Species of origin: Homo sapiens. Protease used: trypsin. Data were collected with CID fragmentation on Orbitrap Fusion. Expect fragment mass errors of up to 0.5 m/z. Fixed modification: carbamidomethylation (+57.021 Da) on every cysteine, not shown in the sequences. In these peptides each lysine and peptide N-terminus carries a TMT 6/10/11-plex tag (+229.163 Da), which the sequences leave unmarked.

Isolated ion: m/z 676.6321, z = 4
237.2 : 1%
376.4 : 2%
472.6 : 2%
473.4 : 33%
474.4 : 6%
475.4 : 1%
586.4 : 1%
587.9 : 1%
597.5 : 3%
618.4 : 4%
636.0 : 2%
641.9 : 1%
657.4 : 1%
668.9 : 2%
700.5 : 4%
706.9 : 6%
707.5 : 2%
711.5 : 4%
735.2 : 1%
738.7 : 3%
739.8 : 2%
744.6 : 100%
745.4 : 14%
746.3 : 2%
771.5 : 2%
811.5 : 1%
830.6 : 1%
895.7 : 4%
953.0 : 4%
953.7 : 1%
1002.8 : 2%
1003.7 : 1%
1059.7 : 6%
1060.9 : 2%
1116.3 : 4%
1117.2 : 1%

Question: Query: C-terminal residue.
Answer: It is lysine (K).

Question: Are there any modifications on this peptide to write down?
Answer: Yes, the peptide bears oxidation on M3.

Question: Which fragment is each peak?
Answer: y2 = 473.4, y4 = 700.5, b7^2+ = 618.4, b9^2+ = 711.5, b13^2+ = 895.7, b14^2+ = 953.0, b15^2+ = 1002.8, b16^2+ = 1059.7, b17^2+ = 1116.3, b17^3+ = 744.6, y2 isotope = 474.4

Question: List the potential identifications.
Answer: ISM[Oxidation]PGFKGEGPDVDVNLPK (98%)

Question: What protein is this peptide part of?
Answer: Neuroblast differentiation-associated protein AHNAK (AHNAK, Q09666), residues 2774 to 2792.

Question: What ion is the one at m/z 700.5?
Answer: The identity of the m/z 700.5 peak is y4: the last 4 residues (NLPK), charge 1+.

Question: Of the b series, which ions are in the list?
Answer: b7, b9, b13, b14, b15, b16 and b17.

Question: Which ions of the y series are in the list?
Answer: y2 and y4.